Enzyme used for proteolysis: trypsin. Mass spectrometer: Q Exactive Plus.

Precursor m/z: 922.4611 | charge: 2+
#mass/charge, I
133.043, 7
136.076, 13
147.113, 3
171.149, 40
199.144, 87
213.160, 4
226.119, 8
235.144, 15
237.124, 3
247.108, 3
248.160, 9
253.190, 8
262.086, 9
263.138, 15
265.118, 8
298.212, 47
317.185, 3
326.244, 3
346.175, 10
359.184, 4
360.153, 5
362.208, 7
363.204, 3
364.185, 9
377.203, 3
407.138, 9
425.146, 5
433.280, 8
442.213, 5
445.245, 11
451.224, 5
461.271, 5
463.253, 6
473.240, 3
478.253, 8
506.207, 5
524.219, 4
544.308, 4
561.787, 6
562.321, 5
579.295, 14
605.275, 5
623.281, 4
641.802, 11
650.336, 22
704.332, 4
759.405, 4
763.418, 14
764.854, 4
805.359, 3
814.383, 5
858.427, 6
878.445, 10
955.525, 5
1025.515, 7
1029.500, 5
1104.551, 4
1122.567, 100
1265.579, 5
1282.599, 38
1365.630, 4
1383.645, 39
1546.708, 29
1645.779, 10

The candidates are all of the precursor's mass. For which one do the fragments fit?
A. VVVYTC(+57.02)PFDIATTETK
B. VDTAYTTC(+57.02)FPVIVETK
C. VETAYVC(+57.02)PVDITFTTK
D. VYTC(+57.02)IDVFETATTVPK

Option A: VVVYTC(+57.02)PFDIATTETK.

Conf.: very high
Interpreted peaks:
133.043  imm(C(cam))
136.076  imm(Y)
147.113  y1
171.149  a2
199.144  b2
235.144  internal VY-CO
237.124  internal YT-CO
247.108  internal YT-H2O
248.160  y2
262.086  internal TC(+57.02)
263.138  internal VY
265.118  internal YT
298.212  b3
346.175  internal VYT-H2O
360.153  internal PFD
362.208  internal VVY
364.185  internal VYT
377.203  y3
407.138  internal YTC(+57.02)-H2O
425.146  internal YTC(+57.02)
433.280  a4
461.271  b4
463.253  internal VVYT
473.240  internal PFDI
478.253  y4
506.207  internal TC(+57.02)PF
524.219  internal VYTC(+57.02)
544.308  b5-H2O
561.787  y10(2+)
562.321  b5
579.295  y5
641.802  y11(2+)
650.336  y6
763.418  y7
764.854  y13-H2O(2+)
814.383  y14-H2O(2+)
878.445  y8
1025.515  y9
1104.551  y10-H2O
1122.567  y10
1265.579  y11-NH3
1282.599  y11
1365.630  y12-H2O
1383.645  y12
1546.708  y13
1645.779  y14